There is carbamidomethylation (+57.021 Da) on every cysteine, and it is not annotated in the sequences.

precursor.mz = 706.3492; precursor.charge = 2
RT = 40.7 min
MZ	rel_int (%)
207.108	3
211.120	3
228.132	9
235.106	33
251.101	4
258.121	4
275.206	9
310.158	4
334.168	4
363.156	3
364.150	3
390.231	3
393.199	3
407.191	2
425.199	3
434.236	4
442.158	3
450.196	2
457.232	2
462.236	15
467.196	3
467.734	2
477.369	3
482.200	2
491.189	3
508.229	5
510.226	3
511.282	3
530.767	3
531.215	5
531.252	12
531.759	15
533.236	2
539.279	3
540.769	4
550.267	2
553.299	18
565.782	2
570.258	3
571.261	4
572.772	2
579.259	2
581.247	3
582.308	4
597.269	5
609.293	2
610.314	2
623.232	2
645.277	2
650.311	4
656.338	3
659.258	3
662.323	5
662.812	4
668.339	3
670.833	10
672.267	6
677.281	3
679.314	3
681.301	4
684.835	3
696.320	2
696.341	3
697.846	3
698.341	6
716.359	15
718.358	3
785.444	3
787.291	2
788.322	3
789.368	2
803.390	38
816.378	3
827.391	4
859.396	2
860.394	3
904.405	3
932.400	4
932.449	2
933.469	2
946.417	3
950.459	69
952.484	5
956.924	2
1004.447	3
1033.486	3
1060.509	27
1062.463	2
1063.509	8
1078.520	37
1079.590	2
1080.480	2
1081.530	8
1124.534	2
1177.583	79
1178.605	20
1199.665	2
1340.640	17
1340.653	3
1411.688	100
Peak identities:
228.132	int(VQ)
235.106	b2
251.101	int(SY)
275.206	y2
390.231	y3
393.199	y6-H2O(2+)
407.191	int(YDK)
434.236	a4
442.158	int(YYD)
462.236	b4
530.767	y8-H2O(2+)
531.252	y8-NH3(2+)
553.299	y4
609.293	b5
662.323	y10-NH3(2+)
668.339	a6
670.833	y10(2+)
679.314	b6-NH3
696.341	b6
697.846	p-NH3(2+)
698.341	y5-H2O
716.359	y5
803.390	y6
859.396	b7
932.449	y7-H2O
950.459	y7
1004.447	b8-H2O
1060.509	y8-H2O
1078.520	y8
1177.583	y9
1340.653	y10
1411.688	p
Suggested sequence: AYVQFSYYDKK
ID confidence: 99%
Modified residues: none
Molecular formula: C68H94N14O19
Precursor error: +1.3 ppm
Explained intensity: 67%
Protein match: Outer membrane receptor proteins, mostly Fe transport (SAMN05444388_101690, A0A1M5H4G5)
Taxon: Flavobacterium johnsoniae
Cleavage: one end was not made by the enzyme

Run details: Material from Flavobacterium johnsoniae was analysed. Sample conditions: medium: CYE medium. Digested with trypsin. Acquired on timsTOF Pro.